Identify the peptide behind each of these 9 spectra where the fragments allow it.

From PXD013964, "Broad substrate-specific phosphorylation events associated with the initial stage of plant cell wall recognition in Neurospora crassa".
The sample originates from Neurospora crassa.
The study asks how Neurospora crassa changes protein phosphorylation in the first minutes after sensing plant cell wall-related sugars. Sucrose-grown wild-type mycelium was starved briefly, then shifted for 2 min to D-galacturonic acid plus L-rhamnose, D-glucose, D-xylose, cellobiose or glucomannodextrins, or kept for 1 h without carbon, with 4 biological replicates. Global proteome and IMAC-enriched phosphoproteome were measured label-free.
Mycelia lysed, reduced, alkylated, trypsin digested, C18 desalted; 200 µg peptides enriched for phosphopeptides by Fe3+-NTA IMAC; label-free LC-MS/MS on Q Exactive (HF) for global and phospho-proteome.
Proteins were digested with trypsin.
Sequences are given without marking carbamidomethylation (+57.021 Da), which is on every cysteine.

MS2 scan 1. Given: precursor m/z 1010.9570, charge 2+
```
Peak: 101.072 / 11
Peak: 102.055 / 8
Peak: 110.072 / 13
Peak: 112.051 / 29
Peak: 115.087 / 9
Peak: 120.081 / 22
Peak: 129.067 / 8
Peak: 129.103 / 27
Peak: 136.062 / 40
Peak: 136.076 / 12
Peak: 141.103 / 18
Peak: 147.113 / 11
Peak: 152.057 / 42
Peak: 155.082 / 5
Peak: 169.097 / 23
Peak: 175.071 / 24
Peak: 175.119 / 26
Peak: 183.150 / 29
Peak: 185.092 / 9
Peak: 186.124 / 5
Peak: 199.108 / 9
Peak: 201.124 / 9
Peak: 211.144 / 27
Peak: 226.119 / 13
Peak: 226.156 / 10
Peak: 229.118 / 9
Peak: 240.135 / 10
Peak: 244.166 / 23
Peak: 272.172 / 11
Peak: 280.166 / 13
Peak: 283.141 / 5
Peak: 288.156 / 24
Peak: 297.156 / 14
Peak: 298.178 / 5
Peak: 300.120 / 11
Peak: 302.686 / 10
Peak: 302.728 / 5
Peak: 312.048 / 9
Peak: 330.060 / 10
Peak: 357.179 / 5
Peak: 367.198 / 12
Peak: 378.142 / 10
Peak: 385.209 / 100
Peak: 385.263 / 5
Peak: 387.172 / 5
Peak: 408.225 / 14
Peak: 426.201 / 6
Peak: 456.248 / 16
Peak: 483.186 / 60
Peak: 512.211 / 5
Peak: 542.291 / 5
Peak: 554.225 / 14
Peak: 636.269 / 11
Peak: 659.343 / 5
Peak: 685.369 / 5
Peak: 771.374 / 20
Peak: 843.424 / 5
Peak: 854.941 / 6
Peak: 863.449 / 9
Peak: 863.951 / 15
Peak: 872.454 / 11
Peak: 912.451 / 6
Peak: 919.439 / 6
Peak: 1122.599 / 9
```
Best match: GKEVQPAGNGDVPSMAPLS(+79.97)S
Est. probability: 0.65
Runners-up: GKEVQPAGNGDVPSMAPLSS(+79.97), probability 0.25
Measured neutral mass: 2019.899 Da
What each peak is, assuming the first:
m/z 101.072: immonium Q
m/z 102.055: immonium E
m/z 169.097: b2-17
m/z 175.071: y2-98
m/z 186.124: b2
m/z 226.119: internal PAG
m/z 288.156: y3-98
m/z 297.156: b3-18
m/z 357.179: internal EVQ
m/z 378.142: internal PLS(+79.97)
m/z 385.209: y4-98
m/z 387.172: internal PSMA
m/z 456.248: y5-98
m/z 483.186: y4
m/z 512.211: internal PAGNGD
m/z 542.291: b5
m/z 554.225: y5
m/z 771.374: y8-98
m/z 863.449: b9-18

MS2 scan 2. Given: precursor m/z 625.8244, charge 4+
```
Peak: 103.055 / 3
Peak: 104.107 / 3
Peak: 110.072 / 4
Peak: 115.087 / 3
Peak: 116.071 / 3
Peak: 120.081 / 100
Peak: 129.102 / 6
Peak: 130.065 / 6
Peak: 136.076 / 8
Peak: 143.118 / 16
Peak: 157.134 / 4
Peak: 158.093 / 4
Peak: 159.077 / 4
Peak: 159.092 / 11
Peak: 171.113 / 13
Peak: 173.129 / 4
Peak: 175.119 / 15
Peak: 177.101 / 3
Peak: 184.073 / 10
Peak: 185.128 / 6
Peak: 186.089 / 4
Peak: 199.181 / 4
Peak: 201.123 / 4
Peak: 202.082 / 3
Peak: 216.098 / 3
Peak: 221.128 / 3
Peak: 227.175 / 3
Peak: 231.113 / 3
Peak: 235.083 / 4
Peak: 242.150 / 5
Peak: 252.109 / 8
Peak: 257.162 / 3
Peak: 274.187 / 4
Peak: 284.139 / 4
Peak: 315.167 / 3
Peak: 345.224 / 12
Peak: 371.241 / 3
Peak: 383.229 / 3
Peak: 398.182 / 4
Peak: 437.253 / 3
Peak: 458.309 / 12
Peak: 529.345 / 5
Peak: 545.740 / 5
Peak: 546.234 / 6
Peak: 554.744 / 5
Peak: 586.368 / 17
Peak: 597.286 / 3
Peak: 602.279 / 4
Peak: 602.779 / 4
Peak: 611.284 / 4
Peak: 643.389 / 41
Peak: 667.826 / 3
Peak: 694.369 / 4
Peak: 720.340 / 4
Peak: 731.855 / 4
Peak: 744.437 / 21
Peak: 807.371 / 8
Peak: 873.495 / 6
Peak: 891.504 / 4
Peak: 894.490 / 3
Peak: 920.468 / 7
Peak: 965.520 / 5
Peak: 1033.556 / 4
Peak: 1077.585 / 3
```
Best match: NHKEDPWNSILAGFFTGGALAVR
Est. probability: 0.99
Bond coverage: 14 of 22 | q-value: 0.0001 | Measured neutral mass: 2499.268 Da
What each peak is:
m/z 110.072: immonium H
m/z 120.081: immonium F
m/z 143.118: internal AV-28
m/z 157.134: internal LA-28
m/z 158.093: y1-17
m/z 159.077: internal TG
m/z 159.092: immonium W
m/z 171.113: internal AV
m/z 173.129: internal SI-28
m/z 175.119: y1
m/z 184.073: internal NS-18
m/z 185.128: internal LA
m/z 186.089: internal GGA
m/z 199.181: internal IL-28
m/z 201.123: internal SI
m/z 202.082: internal NS
m/z 216.098: internal TGG
m/z 227.175: internal IL
m/z 235.083: b2-17
m/z 242.150: internal LAG
m/z 252.109: b2
m/z 257.162: y2-17
m/z 274.187: y2
m/z 284.139: internal PW
m/z 315.167: internal NSI
m/z 345.224: y3
m/z 398.182: internal PWN
m/z 437.253: y9-18(2+)
m/z 458.309: y4
m/z 529.345: y5
m/z 545.740: b9-18(2+)
m/z 546.234: b9-17(2+)
m/z 554.744: b9(2+)
m/z 586.368: y6
m/z 602.279: b10-18(2+)
m/z 602.779: b10-18(2+)+i
m/z 611.284: b10(2+)
m/z 643.389: y7
m/z 667.826: b11(2+)
m/z 731.855: b13(2+)
m/z 744.437: y8
m/z 873.495: y9-18
m/z 891.504: y9
m/z 1077.585: y11-18

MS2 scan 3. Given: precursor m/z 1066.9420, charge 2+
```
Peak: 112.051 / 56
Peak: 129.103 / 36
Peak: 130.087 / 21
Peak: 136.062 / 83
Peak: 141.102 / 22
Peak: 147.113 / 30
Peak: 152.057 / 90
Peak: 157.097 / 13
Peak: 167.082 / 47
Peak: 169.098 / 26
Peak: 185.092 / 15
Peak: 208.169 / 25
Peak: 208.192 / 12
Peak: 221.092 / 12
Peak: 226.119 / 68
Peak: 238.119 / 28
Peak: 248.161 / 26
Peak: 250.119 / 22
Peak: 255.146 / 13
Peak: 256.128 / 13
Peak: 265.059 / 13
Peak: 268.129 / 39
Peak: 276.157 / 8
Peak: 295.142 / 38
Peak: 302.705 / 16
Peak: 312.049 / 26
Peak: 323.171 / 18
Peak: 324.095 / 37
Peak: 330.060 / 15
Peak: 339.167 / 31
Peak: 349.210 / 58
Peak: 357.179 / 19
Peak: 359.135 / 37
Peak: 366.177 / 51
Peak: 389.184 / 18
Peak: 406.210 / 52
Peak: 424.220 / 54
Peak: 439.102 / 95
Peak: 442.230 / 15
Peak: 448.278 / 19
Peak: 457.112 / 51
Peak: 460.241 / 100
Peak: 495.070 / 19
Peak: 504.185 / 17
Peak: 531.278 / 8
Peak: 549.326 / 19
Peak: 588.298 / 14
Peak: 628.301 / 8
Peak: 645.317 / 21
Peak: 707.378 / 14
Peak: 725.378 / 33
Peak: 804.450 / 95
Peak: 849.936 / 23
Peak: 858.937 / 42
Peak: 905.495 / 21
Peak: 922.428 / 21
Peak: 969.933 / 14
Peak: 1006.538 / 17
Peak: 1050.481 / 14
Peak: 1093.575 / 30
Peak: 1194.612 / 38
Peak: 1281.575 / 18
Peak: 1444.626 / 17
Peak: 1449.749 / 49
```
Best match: APS(+79.97)QPQYSGSGAGGYGGAPSEK
Est. probability: 0.85
Runners-up: something unlisted, probability 0.15
Bond coverage: 11 of 21 | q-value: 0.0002 | Measured neutral mass: 2131.869 Da
What each peak is:
m/z 129.103: y1-18
m/z 130.087: y1-17
m/z 141.102: a2
m/z 147.113: y1
m/z 169.098: b2
m/z 226.119: internal GAP
m/z 238.119: b3-98
m/z 256.128: internal APS
m/z 276.157: y2
m/z 366.177: b4-98
m/z 389.184: internal PQY
m/z 442.230: y4-18
m/z 460.241: y4
m/z 531.278: y5
m/z 588.298: y6
m/z 628.301: y7-17
m/z 645.317: y7
m/z 922.428: y10
m/z 1050.481: y12
m/z 1281.575: y15
m/z 1444.626: y16

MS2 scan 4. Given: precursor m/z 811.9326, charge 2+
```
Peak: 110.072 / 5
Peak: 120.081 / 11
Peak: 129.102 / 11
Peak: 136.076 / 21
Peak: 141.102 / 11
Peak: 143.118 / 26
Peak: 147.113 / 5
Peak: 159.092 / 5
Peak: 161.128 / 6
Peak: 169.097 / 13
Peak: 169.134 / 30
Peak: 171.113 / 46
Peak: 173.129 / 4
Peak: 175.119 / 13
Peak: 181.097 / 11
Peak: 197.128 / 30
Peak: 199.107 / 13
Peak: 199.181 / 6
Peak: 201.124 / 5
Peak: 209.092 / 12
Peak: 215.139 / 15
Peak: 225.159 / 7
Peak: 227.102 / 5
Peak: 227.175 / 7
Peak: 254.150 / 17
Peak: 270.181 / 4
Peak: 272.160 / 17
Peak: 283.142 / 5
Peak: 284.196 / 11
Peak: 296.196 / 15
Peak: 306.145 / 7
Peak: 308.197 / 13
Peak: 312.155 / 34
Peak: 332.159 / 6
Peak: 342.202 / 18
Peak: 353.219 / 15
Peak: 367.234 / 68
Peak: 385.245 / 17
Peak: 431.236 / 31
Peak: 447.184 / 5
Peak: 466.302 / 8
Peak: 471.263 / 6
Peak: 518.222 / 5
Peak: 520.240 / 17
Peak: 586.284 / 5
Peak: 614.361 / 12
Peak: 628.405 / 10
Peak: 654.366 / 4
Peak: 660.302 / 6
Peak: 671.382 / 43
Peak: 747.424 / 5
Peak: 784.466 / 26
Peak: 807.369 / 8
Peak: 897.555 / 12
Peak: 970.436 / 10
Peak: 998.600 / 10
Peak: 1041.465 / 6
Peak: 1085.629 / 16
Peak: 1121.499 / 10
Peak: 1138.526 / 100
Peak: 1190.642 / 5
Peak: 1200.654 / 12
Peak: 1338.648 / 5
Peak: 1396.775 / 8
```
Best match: EPPVDSTLLGPAALSR
Est. probability: 0.90
Bond coverage: 10 of 15 | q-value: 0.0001 | Measured neutral mass: 1621.851 Da
What each peak is:
m/z 175.119: y1
m/z 199.107: a2
m/z 209.092: b2-18
m/z 227.102: b2
m/z 254.150: internal ALS-18
m/z 272.160: internal ALS
m/z 284.196: internal LLG
m/z 306.145: b3-18
m/z 312.155: internal PVD
m/z 353.219: internal PAAL
m/z 385.245: internal TLLG
m/z 520.240: b5-18
m/z 614.361: y6
m/z 671.382: y7
m/z 747.424: y15(2+)
m/z 784.466: y8
m/z 897.555: y9
m/z 998.600: y10
m/z 1085.629: y11
m/z 1200.654: y12
m/z 1396.775: y14

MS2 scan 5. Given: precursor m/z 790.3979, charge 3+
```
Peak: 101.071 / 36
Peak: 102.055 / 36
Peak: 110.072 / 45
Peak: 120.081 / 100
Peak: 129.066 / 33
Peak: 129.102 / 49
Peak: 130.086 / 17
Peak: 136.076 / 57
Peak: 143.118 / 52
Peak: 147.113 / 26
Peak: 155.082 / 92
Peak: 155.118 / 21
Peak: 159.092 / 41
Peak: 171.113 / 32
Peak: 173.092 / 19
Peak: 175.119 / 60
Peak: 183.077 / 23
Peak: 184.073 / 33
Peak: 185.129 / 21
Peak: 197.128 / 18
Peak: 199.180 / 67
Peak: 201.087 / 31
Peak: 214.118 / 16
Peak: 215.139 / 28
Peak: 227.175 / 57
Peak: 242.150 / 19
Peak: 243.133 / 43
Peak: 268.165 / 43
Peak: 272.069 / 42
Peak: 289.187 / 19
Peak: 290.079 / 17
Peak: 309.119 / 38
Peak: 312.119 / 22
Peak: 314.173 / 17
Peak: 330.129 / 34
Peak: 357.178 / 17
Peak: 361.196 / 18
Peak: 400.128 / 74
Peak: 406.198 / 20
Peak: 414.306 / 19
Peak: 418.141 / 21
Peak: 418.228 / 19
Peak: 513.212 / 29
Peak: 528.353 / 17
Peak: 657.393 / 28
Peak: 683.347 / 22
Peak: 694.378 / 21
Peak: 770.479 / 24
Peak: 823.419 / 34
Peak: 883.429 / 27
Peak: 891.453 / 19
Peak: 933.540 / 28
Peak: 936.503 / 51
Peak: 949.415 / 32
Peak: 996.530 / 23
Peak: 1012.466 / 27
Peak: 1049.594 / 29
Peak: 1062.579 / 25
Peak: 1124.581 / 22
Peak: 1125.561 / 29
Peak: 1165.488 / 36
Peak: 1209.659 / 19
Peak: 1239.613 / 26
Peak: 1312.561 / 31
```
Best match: EAEILLENAGGFLEAEHELER
Est. probability: 0.90
Bond coverage: 7 of 20 | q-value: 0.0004 | Measured neutral mass: 2368.172 Da
What each peak is:
m/z 102.055: a1
m/z 110.072: immonium H
m/z 120.081: immonium F
m/z 173.092: a2
m/z 175.119: y1
m/z 183.077: b2-18
m/z 201.087: b2
m/z 312.119: b3-18
m/z 314.173: internal AEI
m/z 330.129: b3
m/z 357.178: internal LEN
m/z 683.347: y5
m/z 883.429: y7
m/z 1012.466: y8
m/z 1125.561: y9

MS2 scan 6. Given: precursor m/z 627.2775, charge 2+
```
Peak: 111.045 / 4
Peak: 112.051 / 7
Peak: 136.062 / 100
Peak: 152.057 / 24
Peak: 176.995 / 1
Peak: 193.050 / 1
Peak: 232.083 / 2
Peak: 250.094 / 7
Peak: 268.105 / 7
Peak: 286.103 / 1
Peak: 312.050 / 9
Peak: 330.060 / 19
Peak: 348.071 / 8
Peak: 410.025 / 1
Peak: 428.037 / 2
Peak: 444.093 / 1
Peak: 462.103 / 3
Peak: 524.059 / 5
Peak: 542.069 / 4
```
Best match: (+42.01)-SSSAQS(+79.97)PRSPK
Est. probability: 0.25
Runners-up: (+42.01)-SSSAQSPRS(+79.97)PK, probability 0.20; (+42.01)-S(+79.97)SSAQSPRSPK, probability 0.05; something unlisted, probability 0.50
Measured neutral mass: 1252.540 Da
What each peak is, assuming the first:
m/z 286.103: b3-18

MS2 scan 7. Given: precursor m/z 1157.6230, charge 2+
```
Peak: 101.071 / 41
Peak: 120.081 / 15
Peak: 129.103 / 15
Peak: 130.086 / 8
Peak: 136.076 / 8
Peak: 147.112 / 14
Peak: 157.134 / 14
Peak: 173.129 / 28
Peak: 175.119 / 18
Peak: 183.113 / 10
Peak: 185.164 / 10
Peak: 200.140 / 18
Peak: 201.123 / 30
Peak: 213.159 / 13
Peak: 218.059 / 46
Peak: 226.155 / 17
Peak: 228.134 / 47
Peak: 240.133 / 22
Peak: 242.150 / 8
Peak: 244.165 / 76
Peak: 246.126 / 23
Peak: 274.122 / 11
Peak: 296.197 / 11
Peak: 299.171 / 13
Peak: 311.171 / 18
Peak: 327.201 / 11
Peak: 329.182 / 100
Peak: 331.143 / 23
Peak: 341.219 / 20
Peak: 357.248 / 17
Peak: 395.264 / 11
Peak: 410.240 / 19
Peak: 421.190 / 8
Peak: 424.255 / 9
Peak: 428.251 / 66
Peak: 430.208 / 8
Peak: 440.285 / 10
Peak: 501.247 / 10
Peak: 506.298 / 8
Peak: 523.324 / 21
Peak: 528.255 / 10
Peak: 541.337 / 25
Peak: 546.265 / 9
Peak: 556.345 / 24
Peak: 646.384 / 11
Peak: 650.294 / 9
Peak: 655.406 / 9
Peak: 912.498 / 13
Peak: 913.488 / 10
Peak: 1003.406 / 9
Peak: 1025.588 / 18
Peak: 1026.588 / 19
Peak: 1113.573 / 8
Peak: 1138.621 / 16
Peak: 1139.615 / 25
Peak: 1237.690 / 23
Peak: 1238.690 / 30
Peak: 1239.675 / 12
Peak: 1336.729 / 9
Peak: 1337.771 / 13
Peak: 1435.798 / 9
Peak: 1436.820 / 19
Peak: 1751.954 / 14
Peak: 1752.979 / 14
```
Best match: TVQVLVQCLFDENIVAQIPK
Est. probability: 0.90
Bond coverage: 9 of 19 | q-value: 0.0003 | Measured neutral mass: 2313.231 Da
What each peak is:
m/z 101.071: immonium Q
m/z 120.081: immonium F
m/z 129.103: y1-18
m/z 130.086: y1-17
m/z 147.112: y1
m/z 173.129: a2
m/z 183.113: b2-18
m/z 201.123: b2
m/z 226.155: y2-18
m/z 244.165: y2
m/z 299.171: internal VAQ
m/z 311.171: b3-18
m/z 327.201: internal VQV
m/z 329.182: b3
m/z 341.219: internal QVL
m/z 357.248: y3
m/z 410.240: b4-18
m/z 421.190: internal CLF
m/z 428.251: b4
m/z 440.285: internal VQVL
m/z 501.247: internal LVQC
m/z 523.324: b5-18
m/z 541.337: b5
m/z 556.345: y5
m/z 655.406: y6

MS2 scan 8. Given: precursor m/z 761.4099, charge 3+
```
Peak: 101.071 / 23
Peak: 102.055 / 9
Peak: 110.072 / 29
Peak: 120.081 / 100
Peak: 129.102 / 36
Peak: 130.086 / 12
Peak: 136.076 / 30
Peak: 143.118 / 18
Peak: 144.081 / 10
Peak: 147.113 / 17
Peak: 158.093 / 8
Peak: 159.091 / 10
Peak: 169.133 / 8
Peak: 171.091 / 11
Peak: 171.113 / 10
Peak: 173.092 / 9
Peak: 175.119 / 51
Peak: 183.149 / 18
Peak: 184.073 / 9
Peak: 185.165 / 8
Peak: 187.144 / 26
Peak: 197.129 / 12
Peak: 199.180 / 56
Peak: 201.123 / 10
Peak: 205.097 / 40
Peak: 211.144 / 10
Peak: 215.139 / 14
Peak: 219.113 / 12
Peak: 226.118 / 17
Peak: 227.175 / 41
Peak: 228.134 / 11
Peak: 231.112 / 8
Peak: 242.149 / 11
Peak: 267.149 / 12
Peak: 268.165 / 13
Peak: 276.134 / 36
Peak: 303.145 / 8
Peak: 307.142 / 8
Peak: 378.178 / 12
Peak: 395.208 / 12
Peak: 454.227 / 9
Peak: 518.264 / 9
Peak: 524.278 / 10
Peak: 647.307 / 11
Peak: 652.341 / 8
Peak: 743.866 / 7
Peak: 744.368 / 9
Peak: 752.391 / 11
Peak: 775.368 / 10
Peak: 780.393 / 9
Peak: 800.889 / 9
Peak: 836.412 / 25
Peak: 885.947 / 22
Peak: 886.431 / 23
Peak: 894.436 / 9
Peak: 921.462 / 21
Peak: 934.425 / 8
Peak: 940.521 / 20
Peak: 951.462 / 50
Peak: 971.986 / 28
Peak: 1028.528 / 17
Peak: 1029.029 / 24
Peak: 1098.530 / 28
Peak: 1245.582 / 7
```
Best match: LLLTAVANSHEEVINEAFRR
Est. probability: 0.90
Bond coverage: 8 of 19 | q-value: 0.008 | Measured neutral mass: 2281.208 Da
What each peak is:
m/z 102.055: immonium E
m/z 110.072: immonium H
m/z 120.081: immonium F
m/z 158.093: y1-17
m/z 175.119: y1
m/z 199.180: a2
m/z 227.175: b2
m/z 242.149: internal AVA
m/z 743.866: y12(2+)
m/z 744.368: y12(2+)+i
m/z 800.889: y13(2+)
m/z 836.412: y14(2+)
m/z 885.947: y15(2+)
m/z 921.462: y16(2+)
m/z 971.986: y17(2+)
m/z 1028.528: y18(2+)
m/z 1029.029: y18(2+)+i

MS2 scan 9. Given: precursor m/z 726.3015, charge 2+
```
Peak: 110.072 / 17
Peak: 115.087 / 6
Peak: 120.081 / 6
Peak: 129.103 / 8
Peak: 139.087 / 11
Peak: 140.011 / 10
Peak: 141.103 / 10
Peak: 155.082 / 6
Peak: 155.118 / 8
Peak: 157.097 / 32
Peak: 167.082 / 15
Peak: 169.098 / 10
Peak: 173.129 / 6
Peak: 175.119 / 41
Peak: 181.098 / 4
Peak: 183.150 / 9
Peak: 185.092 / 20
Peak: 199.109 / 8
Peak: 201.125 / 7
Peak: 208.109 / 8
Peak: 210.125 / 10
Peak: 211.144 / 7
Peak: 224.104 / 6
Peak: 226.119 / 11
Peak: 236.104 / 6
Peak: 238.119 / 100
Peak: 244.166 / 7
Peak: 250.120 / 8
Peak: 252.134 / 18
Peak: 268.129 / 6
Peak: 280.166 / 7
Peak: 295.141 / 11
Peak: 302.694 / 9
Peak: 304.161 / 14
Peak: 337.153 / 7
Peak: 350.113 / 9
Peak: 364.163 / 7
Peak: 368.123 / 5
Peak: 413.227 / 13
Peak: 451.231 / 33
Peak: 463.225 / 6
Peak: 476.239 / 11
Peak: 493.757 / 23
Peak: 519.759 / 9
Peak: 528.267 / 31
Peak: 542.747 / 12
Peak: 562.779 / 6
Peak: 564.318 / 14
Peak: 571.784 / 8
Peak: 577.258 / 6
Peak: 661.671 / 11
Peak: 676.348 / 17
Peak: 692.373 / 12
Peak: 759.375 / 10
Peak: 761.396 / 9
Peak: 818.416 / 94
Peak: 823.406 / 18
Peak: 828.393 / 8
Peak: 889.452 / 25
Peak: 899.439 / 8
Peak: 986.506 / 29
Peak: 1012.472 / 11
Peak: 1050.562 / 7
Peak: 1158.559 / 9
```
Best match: LSS(+79.97)PAGS(+79.97)QIFER
Est. probability: 0.98
Bond coverage: 7 of 11 | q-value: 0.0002 | Measured neutral mass: 1450.588 Da
What each peak is:
m/z 120.081: immonium F
m/z 173.129: a2
m/z 175.119: y1
m/z 201.125: b2
m/z 226.119: internal PAG
m/z 304.161: y2
m/z 350.113: b3-18
m/z 368.123: b3
m/z 451.231: y3
m/z 493.757: y9-98(2+)
m/z 542.747: y9(2+)
m/z 564.318: y4
m/z 577.258: y10-98(2+)
m/z 692.373: y5
m/z 761.396: y6-98
m/z 818.416: y7-98
m/z 889.452: y8-98
m/z 986.506: y9-98